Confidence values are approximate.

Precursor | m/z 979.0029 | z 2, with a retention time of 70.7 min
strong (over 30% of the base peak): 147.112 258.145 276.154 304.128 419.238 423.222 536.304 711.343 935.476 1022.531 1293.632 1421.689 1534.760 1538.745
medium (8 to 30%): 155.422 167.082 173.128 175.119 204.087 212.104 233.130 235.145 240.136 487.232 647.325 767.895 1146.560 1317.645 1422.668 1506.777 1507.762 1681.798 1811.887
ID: YVRPGGGFTPNFQLFEK
Reliability: near certain
Formula: C93H133N23O24
Precursor mass error: +1.0 ppm
Share of listed intensity explained: 74%
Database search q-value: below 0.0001
Organism: Bos taurus
Ion assignments: y1 147.11, y2 276.15, y3 423.22, y4 536.30, y8 1022.53, y14 1538.75, b3 419.24, b9 935.48, b11 1146.56, b12 1293.63, b12++ 647.33, b13 1421.69, b13++ 711.34, b14 1534.76, b14++ 767.90, y2-H2O 258.15, a2 235.15, a14 1506.78, PN internal 212.10, PNFQ internal 487.23

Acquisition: The sample comes from Bos taurus. Conditions of this sample: material: anterior pituitary; time: 21 weeks of age. Proteolysis was carried out with trypsin. Peptides were fragmented with HCD and the spectra were recorded on Q Exactive HF.